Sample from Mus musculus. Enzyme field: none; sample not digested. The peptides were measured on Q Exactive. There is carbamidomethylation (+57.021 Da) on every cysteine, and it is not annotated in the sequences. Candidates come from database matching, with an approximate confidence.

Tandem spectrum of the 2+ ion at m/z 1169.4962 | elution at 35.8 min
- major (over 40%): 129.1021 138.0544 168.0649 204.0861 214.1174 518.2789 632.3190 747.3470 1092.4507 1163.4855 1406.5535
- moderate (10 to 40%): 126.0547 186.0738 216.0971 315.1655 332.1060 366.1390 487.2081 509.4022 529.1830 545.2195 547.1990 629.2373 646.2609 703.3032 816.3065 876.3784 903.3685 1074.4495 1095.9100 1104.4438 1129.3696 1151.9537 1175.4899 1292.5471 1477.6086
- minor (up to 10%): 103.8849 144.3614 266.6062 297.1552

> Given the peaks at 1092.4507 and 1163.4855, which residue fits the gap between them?
The gap is 71.0348, which matches alanine (A), residue mass 71.0371.

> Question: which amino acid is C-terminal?
Leucine or isoleucine (L/I)

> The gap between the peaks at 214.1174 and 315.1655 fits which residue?
A residue mass of 101.0477, that of threonine (T), matches the observed gap of 101.0481.

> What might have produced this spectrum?
VNTDDTNTANEASEEDNKEEL (confidence 99%)

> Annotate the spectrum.
214.12 [b2], 216.10 [internal-NT], 297.16 [b3-H2O], 315.17 [b3], 332.11 [internal-TDD], 487.21 [internal-EDNK], 518.28 [y4], 545.22 [b5], 629.24 [b6-NH3], 632.32 [y5], 646.26 [b6], 747.35 [y6], 876.38 [y7], 1074.45 [y9-H2O], 1092.45 [y9], 1163.49 [y10], 1175.49 [b11], 1292.55 [y11], 1477.61 [y13]

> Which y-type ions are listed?
y4, y5, y6, y7, y9, y10, y11 and y13.

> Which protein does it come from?
Mucin-like protein 2 (Mucl2, P02815), residues 66 to 86.

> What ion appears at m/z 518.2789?
m/z 518.2789 is y4: the last 4 residues (KEEL), charge 1+.

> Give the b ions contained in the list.
b2, b3, b5, b6 and b11.